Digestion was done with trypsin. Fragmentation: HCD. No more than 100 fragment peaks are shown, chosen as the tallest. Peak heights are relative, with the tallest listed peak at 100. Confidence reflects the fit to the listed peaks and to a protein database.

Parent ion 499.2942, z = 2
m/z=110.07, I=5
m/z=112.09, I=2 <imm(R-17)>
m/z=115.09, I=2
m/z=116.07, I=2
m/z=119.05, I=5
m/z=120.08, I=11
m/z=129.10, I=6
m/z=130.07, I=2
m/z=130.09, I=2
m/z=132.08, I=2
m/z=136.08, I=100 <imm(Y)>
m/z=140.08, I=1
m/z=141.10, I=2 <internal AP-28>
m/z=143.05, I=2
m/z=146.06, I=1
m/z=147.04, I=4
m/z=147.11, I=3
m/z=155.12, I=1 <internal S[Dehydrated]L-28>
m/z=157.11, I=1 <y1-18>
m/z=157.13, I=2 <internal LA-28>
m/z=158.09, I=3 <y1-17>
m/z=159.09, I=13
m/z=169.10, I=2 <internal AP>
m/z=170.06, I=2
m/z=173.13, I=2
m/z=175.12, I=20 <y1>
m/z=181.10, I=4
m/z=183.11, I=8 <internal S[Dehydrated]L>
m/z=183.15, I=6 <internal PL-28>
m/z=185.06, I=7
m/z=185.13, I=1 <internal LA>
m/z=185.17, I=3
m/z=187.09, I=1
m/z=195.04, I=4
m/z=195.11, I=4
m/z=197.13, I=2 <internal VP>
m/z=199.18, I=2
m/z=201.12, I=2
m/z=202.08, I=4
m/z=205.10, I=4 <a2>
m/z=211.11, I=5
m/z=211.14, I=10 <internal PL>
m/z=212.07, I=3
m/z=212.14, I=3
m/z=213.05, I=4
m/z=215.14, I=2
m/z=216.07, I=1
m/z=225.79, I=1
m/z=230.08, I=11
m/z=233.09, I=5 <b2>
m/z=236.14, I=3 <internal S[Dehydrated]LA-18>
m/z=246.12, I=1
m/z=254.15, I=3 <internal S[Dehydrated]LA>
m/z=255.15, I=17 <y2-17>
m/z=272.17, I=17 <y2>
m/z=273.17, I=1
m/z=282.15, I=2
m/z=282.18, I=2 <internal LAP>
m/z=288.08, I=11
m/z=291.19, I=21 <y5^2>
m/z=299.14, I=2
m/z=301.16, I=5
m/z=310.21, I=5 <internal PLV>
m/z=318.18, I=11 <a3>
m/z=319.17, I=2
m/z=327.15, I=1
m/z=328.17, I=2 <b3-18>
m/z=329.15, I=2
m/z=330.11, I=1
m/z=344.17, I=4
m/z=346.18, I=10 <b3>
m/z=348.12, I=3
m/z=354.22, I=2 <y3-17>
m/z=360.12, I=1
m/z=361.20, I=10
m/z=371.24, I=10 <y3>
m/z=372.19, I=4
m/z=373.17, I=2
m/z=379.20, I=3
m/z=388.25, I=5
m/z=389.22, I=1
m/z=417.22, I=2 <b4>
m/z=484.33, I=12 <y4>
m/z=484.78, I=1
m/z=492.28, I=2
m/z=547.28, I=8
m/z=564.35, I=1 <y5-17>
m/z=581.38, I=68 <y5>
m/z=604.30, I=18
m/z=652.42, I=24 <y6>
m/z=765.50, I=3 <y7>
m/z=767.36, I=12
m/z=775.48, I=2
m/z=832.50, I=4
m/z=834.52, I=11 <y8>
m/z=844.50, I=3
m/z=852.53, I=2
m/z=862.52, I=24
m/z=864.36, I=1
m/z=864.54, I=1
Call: YS[Dehydrated]LAPLVPR
How sure: good, 85%
Could also be: something else, speculative, 15%
Modifications: dehydration on S2
Theoretical neutral mass: 996.5757 Da
Precursor mass error: -1.8 ppm
Share of listed intensity explained: 60%
Bond coverage: 8 of 8
Order not fixed by the main ion series: none